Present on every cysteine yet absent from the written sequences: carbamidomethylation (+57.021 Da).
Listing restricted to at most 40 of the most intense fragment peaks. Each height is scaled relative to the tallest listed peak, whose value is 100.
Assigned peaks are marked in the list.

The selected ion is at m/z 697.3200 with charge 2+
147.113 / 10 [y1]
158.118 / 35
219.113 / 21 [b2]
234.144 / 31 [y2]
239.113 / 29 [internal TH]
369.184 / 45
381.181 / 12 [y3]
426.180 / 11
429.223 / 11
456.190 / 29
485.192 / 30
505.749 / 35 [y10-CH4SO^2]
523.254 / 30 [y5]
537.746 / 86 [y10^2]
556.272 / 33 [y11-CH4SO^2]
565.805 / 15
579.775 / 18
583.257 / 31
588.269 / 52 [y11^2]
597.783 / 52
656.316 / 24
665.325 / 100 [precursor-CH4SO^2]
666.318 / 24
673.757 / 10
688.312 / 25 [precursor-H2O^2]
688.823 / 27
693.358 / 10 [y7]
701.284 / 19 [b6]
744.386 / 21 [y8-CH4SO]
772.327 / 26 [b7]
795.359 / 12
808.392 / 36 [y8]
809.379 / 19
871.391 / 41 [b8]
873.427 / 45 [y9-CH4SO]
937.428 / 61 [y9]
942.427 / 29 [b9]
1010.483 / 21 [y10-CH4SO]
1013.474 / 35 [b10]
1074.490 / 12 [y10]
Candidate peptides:
  FATHEDAVAAM[+15.9949]SK | probable
Mods: oxidation on M11
Molecular formula: C59H92N16O21S
Theoretical neutral mass: 1392.6344 Da
Precursor mass error: -6.4 ppm
Intensity explained: 68%
Backbone bonds with an ion: 11 of 12
Protein: Heterogeneous nuclear ribonucleoprotein H (HNRNPH1, P31943)
Organism: Homo sapiens
Measured neutral mass: 1392.625 Da
Stretches of unproven order: F1-A2

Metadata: In terms of species, the sample is from Homo sapiens. Sample conditions: run type: fraction series; strain: HEK293; material: cells; fraction: 09. Fragmentation used: HCD.